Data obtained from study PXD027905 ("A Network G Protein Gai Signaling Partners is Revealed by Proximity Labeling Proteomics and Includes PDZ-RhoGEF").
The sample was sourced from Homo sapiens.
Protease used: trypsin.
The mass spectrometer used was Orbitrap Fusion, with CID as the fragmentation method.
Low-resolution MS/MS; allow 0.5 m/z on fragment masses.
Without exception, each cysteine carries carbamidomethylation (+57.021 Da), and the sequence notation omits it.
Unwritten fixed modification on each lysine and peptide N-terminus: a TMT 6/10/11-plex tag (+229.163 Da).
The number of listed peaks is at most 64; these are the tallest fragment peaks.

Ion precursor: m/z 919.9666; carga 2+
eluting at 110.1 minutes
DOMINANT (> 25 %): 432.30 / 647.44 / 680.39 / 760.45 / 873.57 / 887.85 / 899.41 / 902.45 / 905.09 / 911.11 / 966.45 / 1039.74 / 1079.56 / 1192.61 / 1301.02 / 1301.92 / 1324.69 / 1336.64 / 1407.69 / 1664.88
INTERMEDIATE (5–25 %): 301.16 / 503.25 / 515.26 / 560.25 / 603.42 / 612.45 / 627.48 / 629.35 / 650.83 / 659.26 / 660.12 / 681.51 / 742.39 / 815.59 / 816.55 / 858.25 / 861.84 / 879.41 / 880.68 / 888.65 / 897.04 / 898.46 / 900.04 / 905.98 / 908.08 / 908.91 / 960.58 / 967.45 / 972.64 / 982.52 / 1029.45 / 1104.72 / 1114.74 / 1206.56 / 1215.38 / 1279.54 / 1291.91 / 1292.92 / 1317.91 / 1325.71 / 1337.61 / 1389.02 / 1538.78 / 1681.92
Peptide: AMAGSIISSYNPQDR
Match confidence: confident, 99%
Elemental formula: C75[13C]4H128N21[15N]O26S | Theoretical neutral mass: 1837.9195 Da | Intensity explained: 41% | From protein: E3 ubiquitin-protein ligase RNF19B (RNF19B, Q6ZMZ0) | Precursor neutral mass: 1837.919 Da
Interpreted peaks: 301.16 = b1, 432.30 = b2, 503.25 = b3, 515.26 = y4, 560.25 = b4, 629.35 = y5 or b5-H2O, 647.44 = b5, 742.39 = b6-H2O, 760.45 = b6, 873.57 = b7, 879.41 = y7, 911.11 = precursor-H2O(2+), 960.58 = b8, 966.45 = y8, 967.45 = y8 13C, 1079.56 = y9, 1192.61 = y10, 1279.54 = y11, 1324.69 = b11, 1325.71 = b11 13C, 1336.64 = y12, 1337.61 = y12 13C, 1407.69 = y13, 1538.78 = y14, 1664.88 = b14